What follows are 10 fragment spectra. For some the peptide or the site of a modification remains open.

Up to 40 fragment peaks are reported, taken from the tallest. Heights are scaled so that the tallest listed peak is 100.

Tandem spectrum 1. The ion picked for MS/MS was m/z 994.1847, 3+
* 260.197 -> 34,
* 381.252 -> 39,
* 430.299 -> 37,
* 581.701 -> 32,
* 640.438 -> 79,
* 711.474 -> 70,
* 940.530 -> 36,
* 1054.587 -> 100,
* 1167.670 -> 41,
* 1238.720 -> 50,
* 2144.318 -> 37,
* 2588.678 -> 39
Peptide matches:
- GNNPAEANINAFDVTTLAINNDAPIAVIK (confidence 90%)
Error: +0.7 ppm | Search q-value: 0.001
Peak assignments: 260.20 -> y2, 430.30 -> y4, 640.44 -> y6, 711.47 -> y7, 940.53 -> y9, 1054.59 -> y10, 1167.67 -> y11, 1238.72 -> y12, 381.25 -> internal PIAV

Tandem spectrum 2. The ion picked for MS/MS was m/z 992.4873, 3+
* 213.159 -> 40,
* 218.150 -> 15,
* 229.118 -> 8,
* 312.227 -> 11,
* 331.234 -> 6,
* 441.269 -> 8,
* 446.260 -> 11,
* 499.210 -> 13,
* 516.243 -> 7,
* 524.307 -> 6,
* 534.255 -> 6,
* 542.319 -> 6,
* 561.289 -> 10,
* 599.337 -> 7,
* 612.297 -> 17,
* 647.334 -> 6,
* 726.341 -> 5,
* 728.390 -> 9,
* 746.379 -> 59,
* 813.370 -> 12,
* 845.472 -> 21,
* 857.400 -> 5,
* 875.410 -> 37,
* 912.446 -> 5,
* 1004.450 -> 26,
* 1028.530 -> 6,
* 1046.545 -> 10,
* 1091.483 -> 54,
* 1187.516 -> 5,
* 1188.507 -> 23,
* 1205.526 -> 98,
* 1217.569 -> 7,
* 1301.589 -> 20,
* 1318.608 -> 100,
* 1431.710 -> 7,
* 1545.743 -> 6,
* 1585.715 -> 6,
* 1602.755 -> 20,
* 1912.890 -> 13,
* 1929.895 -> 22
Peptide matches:
- VLVETGFVSNPTEGNILNSEEGQDDIAK (confidence 99%)
Error: -0.2 ppm | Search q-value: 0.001
Peak assignments: 218.15 -> y2, 331.23 -> y3, 446.26 -> y4, 561.29 -> y5, 875.41 -> y8, 1004.45 -> y9, 1091.48 -> y10, 1205.53 -> y11, 1318.61 -> y12, 1431.71 -> y13, 1545.74 -> y14, 1602.76 -> y15, 1929.90 -> y18, 1217.57 -> y23^2, 213.16 -> b2, 312.23 -> b3, 441.27 -> b4, 542.32 -> b5, 599.34 -> b6, 845.47 -> b8, 1046.55 -> b10, 857.40 -> y8-H2O, 1187.52 -> y11-H2O, 1188.51 -> y11-NH3, 1301.59 -> y12-NH3, 1585.72 -> y15-NH3, 1912.89 -> y18-NH3, 524.31 -> b5-H2O, 728.39 -> b7-H2O, 1028.53 -> b10-H2O, 229.12 -> internal VE, 499.21 -> internal PTEGN, 612.30 -> internal PTEGNI

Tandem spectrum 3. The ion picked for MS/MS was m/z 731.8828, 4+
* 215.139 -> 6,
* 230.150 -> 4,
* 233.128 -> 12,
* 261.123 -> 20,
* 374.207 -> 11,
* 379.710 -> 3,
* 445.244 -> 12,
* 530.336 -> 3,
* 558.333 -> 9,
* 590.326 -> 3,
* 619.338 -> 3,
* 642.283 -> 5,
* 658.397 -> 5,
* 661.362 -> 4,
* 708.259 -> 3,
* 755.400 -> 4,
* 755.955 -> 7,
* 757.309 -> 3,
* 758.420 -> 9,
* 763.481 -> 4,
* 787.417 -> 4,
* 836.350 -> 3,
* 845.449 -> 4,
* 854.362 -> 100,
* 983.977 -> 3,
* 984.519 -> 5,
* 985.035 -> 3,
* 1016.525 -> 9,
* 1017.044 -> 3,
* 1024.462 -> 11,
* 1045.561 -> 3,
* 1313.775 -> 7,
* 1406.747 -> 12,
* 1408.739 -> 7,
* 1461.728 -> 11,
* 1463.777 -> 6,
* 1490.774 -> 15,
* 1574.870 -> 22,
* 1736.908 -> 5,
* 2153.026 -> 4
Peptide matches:
- TLPYIALVTKPGVTM[+15.9949]ADLGIPDDNEHK (confidence 55%)
- another sequence or form (confidence 45%)
Peak assignments: 642.28 -> y5, 757.31 -> y6, 854.36 -> y7, 1024.46 -> y9, 215.14 -> b2, 836.35 -> y7-H2O, 374.21 -> internal LPY, 445.24 -> internal PYIA, 708.26 -> internal PDDNEH

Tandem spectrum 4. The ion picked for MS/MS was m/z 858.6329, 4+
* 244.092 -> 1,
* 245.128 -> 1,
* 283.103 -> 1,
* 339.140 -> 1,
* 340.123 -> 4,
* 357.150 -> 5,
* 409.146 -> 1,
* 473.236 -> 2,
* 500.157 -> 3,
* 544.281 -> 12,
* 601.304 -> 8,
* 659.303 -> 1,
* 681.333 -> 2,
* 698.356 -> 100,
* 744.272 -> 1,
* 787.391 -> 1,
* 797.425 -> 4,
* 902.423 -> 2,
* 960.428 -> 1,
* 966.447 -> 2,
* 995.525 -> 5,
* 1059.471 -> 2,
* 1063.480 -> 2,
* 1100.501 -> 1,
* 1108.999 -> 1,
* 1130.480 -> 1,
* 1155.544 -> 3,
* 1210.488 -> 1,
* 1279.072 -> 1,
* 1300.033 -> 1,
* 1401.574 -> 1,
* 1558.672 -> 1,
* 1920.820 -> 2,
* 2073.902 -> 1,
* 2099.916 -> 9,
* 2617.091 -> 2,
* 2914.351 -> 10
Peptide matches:
- ENGGC[+57.0215]PFLDADKDGVLDKDDDC[+57.0215]PTVPGPASNR (confidence 90%)
Error: -0.5 ppm | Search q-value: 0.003
Peak assignments: 544.28 -> y5, 601.30 -> y6, 698.36 -> y7, 797.43 -> y8, 995.53 -> y10, 1155.54 -> y11, 1279.07 -> y24^2, 2914.35 -> y27, 1063.48 -> y30^3, 244.09 -> b2, 966.45 -> b18^2, 681.33 -> y7-NH3, 283.10 -> b3-H2O, 340.12 -> b4-H2O, 500.16 -> b5-H2O, 744.27 -> b7-H2O, 1401.57 -> b13-H2O, 1130.48 -> b21-NH3^2, 1210.49 -> b22-NH3^2, 2617.09 -> b24-H2O, 245.13 -> internal PF, 473.24 -> internal PFLD, 659.30 -> internal PFLDAD

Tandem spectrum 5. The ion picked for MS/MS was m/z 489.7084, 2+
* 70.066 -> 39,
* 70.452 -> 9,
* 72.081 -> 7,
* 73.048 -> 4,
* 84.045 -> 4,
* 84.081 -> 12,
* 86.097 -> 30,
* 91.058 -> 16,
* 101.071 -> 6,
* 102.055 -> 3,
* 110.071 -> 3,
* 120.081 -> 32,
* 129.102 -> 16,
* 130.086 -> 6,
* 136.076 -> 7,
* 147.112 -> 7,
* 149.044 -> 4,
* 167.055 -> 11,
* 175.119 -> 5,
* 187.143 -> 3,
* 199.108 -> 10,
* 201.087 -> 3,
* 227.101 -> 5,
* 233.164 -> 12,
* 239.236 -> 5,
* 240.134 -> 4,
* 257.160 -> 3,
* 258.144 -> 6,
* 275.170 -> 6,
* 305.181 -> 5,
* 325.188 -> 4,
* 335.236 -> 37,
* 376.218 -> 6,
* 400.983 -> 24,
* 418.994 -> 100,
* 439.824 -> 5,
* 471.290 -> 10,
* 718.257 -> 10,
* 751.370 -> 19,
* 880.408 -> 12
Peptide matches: unidentified

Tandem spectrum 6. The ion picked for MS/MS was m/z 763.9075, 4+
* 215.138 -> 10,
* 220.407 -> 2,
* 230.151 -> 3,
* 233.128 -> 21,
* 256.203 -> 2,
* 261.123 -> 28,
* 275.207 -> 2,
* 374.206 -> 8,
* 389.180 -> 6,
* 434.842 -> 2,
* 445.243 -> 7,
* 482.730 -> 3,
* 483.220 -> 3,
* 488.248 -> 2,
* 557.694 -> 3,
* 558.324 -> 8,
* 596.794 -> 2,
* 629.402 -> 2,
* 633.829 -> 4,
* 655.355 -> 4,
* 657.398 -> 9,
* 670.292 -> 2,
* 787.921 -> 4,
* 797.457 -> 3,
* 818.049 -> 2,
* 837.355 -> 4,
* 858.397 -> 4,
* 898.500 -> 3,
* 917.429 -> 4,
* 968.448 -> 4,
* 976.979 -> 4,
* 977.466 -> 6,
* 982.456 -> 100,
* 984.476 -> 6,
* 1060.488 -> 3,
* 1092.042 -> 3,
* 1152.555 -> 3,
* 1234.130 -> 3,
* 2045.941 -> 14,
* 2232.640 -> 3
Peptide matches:
- TLPYIALVTKPGVTM[+15.9949]ADLGIPDDNEHKK (confidence 55%)
- another sequence or form (confidence 45%)
Peak assignments: 275.21 -> y2, 655.36 -> y5, 982.46 -> y8, 1152.56 -> y10, 976.98 -> y18^2, 215.14 -> b2, 482.73 -> y8-H2O^2, 483.22 -> y8-NH3^2, 968.45 -> y18-NH3^2, 230.15 -> internal TK, 233.13 -> internal PY-CO, 261.12 -> internal PY, 374.21 -> internal LPY, 445.24 -> internal PYIA, 558.32 -> internal PYIAL, 657.40 -> internal PYIALV

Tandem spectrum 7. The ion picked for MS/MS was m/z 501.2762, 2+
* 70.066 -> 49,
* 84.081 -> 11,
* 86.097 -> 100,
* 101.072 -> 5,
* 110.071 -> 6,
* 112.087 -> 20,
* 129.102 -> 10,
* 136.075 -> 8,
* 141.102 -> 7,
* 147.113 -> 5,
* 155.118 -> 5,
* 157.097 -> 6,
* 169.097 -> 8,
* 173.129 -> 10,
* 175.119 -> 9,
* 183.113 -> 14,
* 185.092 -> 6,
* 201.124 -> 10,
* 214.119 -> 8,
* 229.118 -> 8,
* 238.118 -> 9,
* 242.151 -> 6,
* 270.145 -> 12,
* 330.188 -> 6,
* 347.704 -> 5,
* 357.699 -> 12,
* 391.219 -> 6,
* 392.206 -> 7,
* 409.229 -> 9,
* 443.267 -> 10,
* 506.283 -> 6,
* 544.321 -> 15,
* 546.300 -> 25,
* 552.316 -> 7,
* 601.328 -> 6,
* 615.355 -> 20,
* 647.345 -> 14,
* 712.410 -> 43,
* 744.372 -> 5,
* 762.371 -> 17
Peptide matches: no peptide assigned

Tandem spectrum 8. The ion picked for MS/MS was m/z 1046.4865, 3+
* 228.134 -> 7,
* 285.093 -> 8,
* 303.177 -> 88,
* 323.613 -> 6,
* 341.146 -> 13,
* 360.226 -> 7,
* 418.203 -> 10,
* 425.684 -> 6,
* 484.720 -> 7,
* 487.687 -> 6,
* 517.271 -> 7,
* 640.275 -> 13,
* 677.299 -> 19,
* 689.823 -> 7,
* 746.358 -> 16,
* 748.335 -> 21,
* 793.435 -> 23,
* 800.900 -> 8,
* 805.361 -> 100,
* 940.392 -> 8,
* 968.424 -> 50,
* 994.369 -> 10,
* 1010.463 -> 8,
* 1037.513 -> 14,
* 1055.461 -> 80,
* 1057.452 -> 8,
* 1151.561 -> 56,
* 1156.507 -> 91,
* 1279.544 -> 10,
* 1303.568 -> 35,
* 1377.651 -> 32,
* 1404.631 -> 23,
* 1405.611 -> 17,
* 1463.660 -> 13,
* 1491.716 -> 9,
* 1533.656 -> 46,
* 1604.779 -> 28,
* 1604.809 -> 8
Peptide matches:
- IVFYNRPM[+15.9949]NPENIETFTSYGAC[+57.0215]VDQR (confidence 98%)
Error: -0.2 ppm | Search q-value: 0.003
Peak assignments: 303.18 -> y2, 418.20 -> y3, 517.27 -> y4, 677.30 -> y5, 748.34 -> y6, 805.36 -> y7, 968.42 -> y8, 484.72 -> y8^2, 1055.46 -> y9, 1156.51 -> y10, 1303.57 -> y11, 1404.63 -> y12, 1533.66 -> y13, 360.23 -> b3, 793.44 -> b6, 1037.51 -> b8, 1151.56 -> b9, 1377.65 -> b11, 1491.72 -> b12, 746.36 -> b12^2, 1604.78 -> b13, 228.13 -> internal NI, 341.15 -> internal NPE

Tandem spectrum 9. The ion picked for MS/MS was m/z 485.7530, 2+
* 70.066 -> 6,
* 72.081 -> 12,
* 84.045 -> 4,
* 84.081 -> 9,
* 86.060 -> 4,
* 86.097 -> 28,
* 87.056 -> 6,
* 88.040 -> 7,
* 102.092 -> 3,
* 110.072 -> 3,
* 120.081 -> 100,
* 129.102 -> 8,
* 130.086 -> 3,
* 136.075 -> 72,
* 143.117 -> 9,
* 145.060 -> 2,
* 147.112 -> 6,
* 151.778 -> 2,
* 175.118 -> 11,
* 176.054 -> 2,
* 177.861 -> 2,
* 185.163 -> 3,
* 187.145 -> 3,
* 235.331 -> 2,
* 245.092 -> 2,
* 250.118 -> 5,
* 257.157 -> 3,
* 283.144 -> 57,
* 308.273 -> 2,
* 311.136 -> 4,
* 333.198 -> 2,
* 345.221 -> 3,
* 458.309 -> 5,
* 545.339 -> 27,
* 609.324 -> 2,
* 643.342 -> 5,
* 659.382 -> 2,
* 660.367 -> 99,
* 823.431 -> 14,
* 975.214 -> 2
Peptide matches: unidentified

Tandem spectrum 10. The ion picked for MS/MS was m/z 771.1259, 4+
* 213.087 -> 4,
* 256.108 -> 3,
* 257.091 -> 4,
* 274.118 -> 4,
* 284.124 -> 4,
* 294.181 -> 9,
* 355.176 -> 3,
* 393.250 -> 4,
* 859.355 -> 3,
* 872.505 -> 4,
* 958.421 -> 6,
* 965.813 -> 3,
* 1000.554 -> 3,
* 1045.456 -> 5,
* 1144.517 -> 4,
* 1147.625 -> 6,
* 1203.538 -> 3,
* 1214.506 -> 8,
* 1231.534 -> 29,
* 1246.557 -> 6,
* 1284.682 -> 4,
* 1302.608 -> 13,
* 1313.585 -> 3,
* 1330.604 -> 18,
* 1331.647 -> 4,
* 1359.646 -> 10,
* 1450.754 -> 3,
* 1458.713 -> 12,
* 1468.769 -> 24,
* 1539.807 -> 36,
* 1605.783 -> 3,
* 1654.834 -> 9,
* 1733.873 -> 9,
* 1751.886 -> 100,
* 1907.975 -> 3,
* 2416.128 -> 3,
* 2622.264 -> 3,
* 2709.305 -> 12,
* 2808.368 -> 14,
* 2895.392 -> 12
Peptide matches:
- WSVSGDREDAAGVPDAPSHFQHTAGLVFK (confidence 99%)
Error: +0.1 ppm | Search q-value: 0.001
Peak assignments: 294.18 -> y2, 393.25 -> y3, 872.51 -> y8, 1000.55 -> y9, 1147.63 -> y10, 1284.68 -> y11, 1468.77 -> y13, 1539.81 -> y14, 1654.83 -> y15, 1751.89 -> y16, 1907.98 -> y18, 2622.26 -> y25, 2709.31 -> y26, 2808.37 -> y27, 2895.39 -> y28, 965.81 -> y28^3, 274.12 -> b2, 1231.53 -> b12, 1330.60 -> b13, 1450.75 -> y13-H2O, 1733.87 -> y16-H2O, 256.11 -> b2-H2O, 355.18 -> b3-H2O, 1214.51 -> b12-NH3, 1313.59 -> b13-NH3, 1203.54 -> a12, 1302.61 -> a13, 213.09 -> internal PD, 284.12 -> internal PDA

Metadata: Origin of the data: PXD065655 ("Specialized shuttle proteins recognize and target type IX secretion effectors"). The sample was obtained from Flavobacterium johnsoniae. The study asks which PorP/SprF-like shuttle proteins recognize Type B C-terminal domains (CTDs) of type IX secretion substrates in Flavobacterium johnsoniae. Strains producing sfGFP fused to various CTDs, or periplasmic sfGFP as a control, were cross-linked and anti-GFP pull-downs were analysed by label-free quantitative proteomics, with three biological replicates each injected three times. Cells cross-linked with DSSO, lysed in DDM, anti-GFP agarose pull-down, short SDS-PAGE stacking, in-gel trypsin digest; nanoLC C18 50 cm, Q Exactive Plus, data-dependent top-10 HCD, label-free quantification. The enzyme used for digestion was trypsin. Run on Q Exactive Plus. Processing: isotope clusters collapsed and converted to charge 1; other peaks left as measured.